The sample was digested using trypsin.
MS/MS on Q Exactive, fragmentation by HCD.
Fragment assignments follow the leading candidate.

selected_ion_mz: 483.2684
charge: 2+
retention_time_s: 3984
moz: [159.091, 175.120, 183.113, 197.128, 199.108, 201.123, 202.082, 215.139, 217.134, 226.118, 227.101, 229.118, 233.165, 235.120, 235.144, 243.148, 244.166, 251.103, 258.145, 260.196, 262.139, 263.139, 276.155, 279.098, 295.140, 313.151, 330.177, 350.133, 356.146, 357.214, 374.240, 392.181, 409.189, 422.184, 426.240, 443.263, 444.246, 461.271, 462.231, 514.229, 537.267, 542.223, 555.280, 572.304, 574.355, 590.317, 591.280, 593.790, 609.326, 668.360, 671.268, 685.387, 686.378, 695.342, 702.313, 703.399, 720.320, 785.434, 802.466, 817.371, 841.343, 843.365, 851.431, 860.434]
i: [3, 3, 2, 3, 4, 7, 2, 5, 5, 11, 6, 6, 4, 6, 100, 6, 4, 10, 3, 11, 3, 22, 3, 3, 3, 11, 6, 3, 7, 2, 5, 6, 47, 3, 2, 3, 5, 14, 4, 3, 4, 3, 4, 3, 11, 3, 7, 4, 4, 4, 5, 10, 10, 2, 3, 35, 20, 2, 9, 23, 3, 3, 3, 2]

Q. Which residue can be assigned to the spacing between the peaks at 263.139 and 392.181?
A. Measured gap 129.042 versus residue mass 129.043: a match to glutamate (E).

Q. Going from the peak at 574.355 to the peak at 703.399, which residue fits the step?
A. Spacing 129.044 -> glutamate (E), residue mass 129.043.

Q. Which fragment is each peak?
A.
260.20,y2
374.24,y3
461.27,y4
574.36,y5
703.40,y6
802.47,y7
263.14,b2
392.18,b3
357.21,y3-17
443.26,y4-18
444.25,y4-17
685.39,y6-18
686.38,y6-17
785.43,y7-17
235.14,a2
183.11,internal LS-18
201.12,internal LS
202.08,internal SN
229.12,internal VE
330.18,internal SNK

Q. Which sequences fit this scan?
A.
- YVELSNKI (99%)
Another precursor seems to contribute: FPEEWEK, charge 2, m/z 482.72; its peaks: y2 276.16, y3 462.23, y4 591.28, y5 720.32, y6 817.37